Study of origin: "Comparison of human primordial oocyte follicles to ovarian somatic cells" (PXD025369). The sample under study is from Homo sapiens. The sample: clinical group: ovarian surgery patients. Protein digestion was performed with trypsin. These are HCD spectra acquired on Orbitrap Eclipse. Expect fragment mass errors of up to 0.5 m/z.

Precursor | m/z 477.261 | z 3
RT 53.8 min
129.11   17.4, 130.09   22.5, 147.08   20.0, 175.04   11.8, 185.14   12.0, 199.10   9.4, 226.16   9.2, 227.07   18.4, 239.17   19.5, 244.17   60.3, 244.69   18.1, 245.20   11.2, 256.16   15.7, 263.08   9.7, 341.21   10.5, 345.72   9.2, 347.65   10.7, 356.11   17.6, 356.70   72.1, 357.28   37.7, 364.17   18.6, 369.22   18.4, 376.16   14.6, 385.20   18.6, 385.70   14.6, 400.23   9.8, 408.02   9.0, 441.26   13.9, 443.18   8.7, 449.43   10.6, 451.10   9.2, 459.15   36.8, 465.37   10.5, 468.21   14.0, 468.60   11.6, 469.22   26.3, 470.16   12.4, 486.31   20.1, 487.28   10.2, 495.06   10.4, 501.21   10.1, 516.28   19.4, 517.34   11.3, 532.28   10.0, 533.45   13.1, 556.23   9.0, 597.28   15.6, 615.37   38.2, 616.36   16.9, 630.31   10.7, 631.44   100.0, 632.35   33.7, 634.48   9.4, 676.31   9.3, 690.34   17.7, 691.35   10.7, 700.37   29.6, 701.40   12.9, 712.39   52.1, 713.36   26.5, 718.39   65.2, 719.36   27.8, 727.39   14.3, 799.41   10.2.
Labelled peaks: 130.09 y1-NH3 | 147.08 y1 | 185.14 b3++ | 226.16 y2-H2O | 239.17 b2-NH3 | 244.17 y2 | 256.16 b2 | 356.70 y6++ | 357.28 y3 | 369.22 b3 | 400.23 y7++ | 486.31 y4 | 516.28 b4 | 597.28 y5-H2O | 615.37 y5 | 616.36 y5 iso1 | 631.44 b5 | 632.35 b5 iso1 | 700.37 b6-H2O | 701.40 b6-H2O iso1 | 712.39 y6 | 713.36 y6 iso1 | 718.39 b6 | 719.36 b6 iso1 | 799.41 y7
Candidate peptides:
* VRIFDSPEELPK, probability 0.99
Modifications: none; Molecular formula: C65H104N16O20; Calculated mass: 1428.7613 Da; Matched intensity: 60%; Precursor neutral mass: 1428.761 Da; Order not fixed by the main ion series: V1-R2